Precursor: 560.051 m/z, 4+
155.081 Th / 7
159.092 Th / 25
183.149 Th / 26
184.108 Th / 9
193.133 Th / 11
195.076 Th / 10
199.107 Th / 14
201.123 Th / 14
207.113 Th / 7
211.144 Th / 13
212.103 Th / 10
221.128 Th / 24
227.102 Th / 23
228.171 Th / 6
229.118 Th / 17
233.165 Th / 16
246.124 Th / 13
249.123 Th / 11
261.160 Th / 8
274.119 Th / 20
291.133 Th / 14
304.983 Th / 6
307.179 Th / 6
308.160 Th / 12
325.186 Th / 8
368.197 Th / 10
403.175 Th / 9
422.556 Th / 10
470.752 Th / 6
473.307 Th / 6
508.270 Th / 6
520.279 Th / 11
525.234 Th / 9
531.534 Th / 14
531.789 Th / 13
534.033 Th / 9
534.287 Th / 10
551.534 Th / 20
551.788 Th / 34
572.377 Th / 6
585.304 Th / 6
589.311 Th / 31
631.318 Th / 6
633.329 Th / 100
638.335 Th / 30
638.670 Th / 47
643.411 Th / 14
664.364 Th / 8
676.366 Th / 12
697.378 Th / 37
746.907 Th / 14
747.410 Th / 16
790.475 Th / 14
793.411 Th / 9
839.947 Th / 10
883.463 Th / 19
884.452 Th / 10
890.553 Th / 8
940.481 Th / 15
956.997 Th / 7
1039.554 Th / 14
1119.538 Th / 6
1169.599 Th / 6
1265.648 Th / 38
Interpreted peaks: 508.27 y4; 793.41 y6 +ER; 940.48 y7 +F; 470.75 y7^2; 1039.55 y8 +V; 520.28 y8^2; 1265.65 y10 +PE; 633.33 y10^2; 422.56 y10^3; 697.38 y11^2 +K; 746.91 y12^2 +V; 839.95 y13^2 +W; 883.46 y14^2 +S; 589.31 y14^3; 957.00 y15^2 +F; 638.34 y15^3; 531.53 y17^4 +PL; 212.10 b2 +NP; 325.19 b3 +L; 246.12 y4-NH3^2; 195.08 b2-NH3; 307.18 b3-H2O; 308.16 b3-NH3; 184.11 a2; 183.15 internal-PL-CO; 199.11 internal-PT; 201.12 internal-EV-CO; 211.14 internal-PL; 227.10 internal-PE; 228.17 internal-VK; 229.12 internal-EV; 233.17 internal-LF-CO; 261.16 internal-LF; 274.12 internal-SW; 631.32 internal-PLFSW; 159.09 Imm-W; 531.79 y17^4 isotope; 638.67 y15^3 isotope; 747.41 y12^2 isotope
First choice: NPLFSWVKPEVFERPTYK
P(correct): 99%
Bond coverage: 12 of 17 | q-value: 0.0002 | Order not fixed by the main ion series: P9-E10, E13-R14, P15-K18

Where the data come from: enzyme=trypsin. Fragmentation was carried out by HCD, with Q Exactive HF-X as the instrument.